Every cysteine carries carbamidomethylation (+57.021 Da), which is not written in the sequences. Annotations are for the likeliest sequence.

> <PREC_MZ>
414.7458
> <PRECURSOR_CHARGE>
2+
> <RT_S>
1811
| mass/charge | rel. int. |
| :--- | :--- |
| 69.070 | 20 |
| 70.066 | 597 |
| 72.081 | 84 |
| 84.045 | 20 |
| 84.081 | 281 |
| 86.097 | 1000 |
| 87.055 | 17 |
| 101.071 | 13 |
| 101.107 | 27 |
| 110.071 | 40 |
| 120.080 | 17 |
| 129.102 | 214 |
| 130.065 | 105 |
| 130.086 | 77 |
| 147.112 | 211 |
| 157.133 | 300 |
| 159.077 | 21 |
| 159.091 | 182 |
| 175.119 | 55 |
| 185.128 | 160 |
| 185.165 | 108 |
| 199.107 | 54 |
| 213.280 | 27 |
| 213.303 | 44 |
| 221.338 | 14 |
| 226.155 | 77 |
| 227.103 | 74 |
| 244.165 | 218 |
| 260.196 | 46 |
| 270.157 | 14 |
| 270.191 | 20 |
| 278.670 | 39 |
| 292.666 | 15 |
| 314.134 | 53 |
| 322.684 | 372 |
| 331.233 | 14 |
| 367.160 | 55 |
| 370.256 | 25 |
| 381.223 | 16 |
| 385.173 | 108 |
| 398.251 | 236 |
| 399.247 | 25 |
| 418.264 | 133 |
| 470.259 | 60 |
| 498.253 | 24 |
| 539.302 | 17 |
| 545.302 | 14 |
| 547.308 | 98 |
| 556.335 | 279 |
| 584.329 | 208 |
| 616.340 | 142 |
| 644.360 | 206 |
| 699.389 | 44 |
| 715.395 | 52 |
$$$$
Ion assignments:
| m/z | ion |
|---|---|
| 147.112 | y1 +K |
| 260.196 | y2 +L |
| 331.233 | y3 +A |
| 418.264 | y4 +S |
| 547.308 | y5 +E |
| 644.360 | y6 +P |
| 322.684 | y6^2 |
| 715.395 | y7 +A |
| 185.128 | b2 +IA |
| 498.253 | b5 +PES |
| 129.102 | y1-H2O |
| 130.086 | y1-NH3 |
| 157.133 | a2 |
| 470.259 | a5 |
| 159.077 | int(SA) |
| 199.107 | int(PE-CO) |
| 227.103 | int(PE) |
| 314.134 | int(PES) |
| 385.173 | int(APES) |
| 70.066 | imm P |
| 84.045 | imm E-H2O |
| 84.081 | imm K-NH3 |
| 86.097 | imm L/I |
| 101.107 | imm K |
Top candidate: IAPESALK, 99%
Molecular formula: C37H65N9O12
Theoretical neutral mass: 827.4753 Da
Precursor error: +2.1 ppm
Cleavages seen: 7 of 7
Source protein: EF-hand domain-containing protein (DPMN_154552, A0A9D4FNP6)
Observed mass: 827.477 Da
Order not shown by the fragments: none

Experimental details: The biological material was derived from Dreissena polymorpha. Peptides were generated by digestion with trypsin. Data acquired on Q Exactive.